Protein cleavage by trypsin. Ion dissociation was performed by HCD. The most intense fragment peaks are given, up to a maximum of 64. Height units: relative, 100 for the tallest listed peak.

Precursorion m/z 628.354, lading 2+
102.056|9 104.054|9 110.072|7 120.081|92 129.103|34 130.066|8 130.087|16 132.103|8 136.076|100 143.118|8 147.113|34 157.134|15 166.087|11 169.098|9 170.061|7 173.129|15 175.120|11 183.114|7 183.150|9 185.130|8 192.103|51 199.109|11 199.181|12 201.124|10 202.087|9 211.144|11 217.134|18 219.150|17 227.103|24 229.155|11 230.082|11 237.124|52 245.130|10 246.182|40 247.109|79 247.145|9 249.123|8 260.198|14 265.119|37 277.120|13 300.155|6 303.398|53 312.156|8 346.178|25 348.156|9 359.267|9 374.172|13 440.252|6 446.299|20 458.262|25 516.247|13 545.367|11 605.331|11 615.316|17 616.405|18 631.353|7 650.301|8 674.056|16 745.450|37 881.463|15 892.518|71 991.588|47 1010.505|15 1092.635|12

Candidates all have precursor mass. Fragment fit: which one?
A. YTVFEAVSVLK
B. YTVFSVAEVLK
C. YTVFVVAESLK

Option: A; peptide: YTVFEAVSVLK.

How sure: near certain
Peak annotations: immonium E = 102.06, immonium F = 120.08, y1-H2O = 129.10, y1-NH3 = 130.09, immonium Y = 136.08, y1 = 147.11, int TV-CO = 173.13, int TV-H2O = 183.11, int TV = 201.12, int VF-CO = 219.15, a2 = 237.12, b2-H2O = 247.11, int VF = 247.15, int FE-CO = 249.12, y2 = 260.20, b2 = 265.12, int FE = 277.12, int EAV = 300.16, b3-H2O = 346.18, int FEA = 348.16, y3 = 359.27, y4 = 446.30, y5 = 545.37, y6 = 616.41, y7 = 745.45, y8 = 892.52, y9 = 991.59, y10 = 1092.64